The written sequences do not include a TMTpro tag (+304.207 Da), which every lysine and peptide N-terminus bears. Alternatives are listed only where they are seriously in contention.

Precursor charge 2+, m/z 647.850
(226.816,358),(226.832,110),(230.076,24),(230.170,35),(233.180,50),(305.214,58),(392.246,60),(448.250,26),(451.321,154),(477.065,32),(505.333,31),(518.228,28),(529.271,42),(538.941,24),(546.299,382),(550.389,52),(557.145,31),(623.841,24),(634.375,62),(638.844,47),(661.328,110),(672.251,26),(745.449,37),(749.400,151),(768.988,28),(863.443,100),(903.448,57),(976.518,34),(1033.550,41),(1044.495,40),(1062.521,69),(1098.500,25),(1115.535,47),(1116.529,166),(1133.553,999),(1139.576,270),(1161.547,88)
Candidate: SLQ[+0.9840]DNLGSR
Conf.: 99%
Close rivals: none close
Modified residues: deamidation on Q3
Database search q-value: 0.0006
Order not fixed by the main ion series: S8-R9
Peaks accounted for: {"546.299": "y5", "749.400": "b4", "661.328": "y6", "863.443": "b5", "634.375": "b3", "392.246": "b1", "305.214": "tag ion", "903.448": "y8", "638.844": "precursor-18^2", "529.271": "y5-17", "1033.550": "b7", "976.518": "b6", "505.333": "b2"}

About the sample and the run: Enzyme: trypsin. The experiment used Orbitrap Fusion Lumos as its mass spectrometer.